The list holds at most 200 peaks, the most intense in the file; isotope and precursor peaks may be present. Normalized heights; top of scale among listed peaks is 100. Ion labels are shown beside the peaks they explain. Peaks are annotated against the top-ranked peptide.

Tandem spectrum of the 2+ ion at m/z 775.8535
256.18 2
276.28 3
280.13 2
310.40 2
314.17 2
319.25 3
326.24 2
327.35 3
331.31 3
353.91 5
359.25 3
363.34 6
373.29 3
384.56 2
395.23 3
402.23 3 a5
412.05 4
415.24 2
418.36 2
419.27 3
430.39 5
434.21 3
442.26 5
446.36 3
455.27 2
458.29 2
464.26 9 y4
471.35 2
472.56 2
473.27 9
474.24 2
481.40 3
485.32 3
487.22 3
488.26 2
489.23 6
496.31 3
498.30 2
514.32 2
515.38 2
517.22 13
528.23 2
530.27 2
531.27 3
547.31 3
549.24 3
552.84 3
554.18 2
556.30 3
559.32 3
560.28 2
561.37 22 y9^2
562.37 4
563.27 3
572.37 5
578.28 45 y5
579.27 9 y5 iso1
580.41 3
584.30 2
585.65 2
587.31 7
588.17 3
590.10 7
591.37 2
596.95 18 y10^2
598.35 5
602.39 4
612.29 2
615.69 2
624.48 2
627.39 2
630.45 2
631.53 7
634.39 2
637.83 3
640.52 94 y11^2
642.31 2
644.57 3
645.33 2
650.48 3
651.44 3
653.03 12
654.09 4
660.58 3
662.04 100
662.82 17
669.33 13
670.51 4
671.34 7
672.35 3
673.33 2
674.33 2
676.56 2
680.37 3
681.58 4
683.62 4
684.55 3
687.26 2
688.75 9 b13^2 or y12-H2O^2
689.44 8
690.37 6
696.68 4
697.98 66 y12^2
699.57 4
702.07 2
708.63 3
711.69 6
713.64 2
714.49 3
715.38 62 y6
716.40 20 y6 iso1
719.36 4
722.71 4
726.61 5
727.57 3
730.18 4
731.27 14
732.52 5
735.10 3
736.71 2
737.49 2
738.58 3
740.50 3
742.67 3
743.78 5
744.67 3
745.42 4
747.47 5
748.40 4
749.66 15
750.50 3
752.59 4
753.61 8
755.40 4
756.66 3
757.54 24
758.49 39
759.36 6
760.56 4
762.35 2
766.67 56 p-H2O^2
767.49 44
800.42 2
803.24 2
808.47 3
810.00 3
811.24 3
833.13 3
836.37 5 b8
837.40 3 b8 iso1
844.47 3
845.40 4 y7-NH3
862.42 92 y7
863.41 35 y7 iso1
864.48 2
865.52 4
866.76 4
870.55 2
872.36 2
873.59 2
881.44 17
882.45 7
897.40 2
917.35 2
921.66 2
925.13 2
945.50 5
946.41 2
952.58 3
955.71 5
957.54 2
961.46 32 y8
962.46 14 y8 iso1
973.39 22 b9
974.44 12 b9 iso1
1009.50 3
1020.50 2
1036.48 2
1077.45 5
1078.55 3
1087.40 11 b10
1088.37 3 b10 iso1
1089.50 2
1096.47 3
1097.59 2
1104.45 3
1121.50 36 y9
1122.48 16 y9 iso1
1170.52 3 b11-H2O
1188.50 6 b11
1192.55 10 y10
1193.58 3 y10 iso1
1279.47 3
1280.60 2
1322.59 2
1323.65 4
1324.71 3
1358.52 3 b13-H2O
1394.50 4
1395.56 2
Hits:
1. GVDSAC[+57.0215]VFHNTSTR - secure
PTMs: carbamidomethylation on C6
Precursor error: -1.2 ppm
Cleavages seen: 10 of 13
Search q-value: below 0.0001
Residues the ladder does not order: G1-V2, S12-R14

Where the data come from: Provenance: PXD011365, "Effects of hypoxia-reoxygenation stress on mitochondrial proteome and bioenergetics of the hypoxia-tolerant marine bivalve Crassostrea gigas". Sample from Magallana gigas. Sample conditions: material: gill mitochondria; extract: phosphoprotein-enriched mitochondrial proteins. Enzyme: trypsin. Fragment m/z values are accurate only to about 0.5.